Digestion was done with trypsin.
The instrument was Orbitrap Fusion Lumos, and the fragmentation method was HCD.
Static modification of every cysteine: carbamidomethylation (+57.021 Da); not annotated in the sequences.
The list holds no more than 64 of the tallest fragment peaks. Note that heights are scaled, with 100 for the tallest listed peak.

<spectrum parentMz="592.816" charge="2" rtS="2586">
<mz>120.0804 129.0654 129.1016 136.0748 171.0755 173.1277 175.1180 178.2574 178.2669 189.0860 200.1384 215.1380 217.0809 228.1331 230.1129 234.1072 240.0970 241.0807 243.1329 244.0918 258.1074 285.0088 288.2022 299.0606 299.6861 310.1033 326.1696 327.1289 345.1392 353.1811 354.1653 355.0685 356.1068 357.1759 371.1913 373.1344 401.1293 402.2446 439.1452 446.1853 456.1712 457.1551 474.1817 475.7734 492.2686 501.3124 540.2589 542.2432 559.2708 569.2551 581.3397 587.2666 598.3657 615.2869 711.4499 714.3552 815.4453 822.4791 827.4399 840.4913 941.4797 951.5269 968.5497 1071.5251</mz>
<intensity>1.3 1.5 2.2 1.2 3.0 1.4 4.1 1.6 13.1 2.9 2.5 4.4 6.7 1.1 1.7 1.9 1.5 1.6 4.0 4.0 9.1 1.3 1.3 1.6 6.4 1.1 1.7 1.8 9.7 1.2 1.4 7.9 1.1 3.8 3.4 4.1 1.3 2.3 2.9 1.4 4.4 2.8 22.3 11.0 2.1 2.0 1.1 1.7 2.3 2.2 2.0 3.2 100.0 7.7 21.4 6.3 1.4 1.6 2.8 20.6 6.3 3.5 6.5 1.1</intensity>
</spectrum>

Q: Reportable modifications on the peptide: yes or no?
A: No, there is none to report.

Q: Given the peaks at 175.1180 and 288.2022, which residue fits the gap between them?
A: Peak-to-peak difference 113.0842; matches leucine or isoleucine (L/I), residue mass 113.0841.

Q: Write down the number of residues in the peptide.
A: Peptide length = 10 residues.

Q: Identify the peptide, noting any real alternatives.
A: TDQEIPVNIR
Confidence in the match: very strong

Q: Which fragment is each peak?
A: y(1) (175.1180), y(2) (288.2022), y(3) (402.2446), y(4) (501.3124), y(5) (598.3657), y(5)++ (299.6861), y(6) (711.4499), y(7) (840.4913), y(8) (968.5497), b(2) (217.0809), b(3) (345.1392), b(4) (474.1817), b(5) (587.2666), y(5)-NH3 (581.3397), y(7)-H2O (822.4791), y(8)-NH3 (951.5269), y(8)-H2O++ (475.7734), b(3)-H2O (327.1289), b(4)-H2O (456.1712), b(4)-NH3 (457.1551), b(5)-H2O (569.2551), a(2) (189.0860), a(4) (446.1853), a(5) (559.2708), int(NI-CO) (200.1384), int(NI) (228.1331), int(QE-CO) (230.1129), int(QE-H2O) (240.0970), int(DQ) (244.0918), int(QE) (258.1074), int(QEI-H2O) (353.1811), int(QEI) (371.1913), int(DQE) (373.1344)
Likely interfering peptide: LENLVYYNR [z=2] - b(2) (243.1329), b(3) (357.1759), y(4) (615.2869), y(5) (714.3552), y(6) (827.4399), y(7) (941.4797)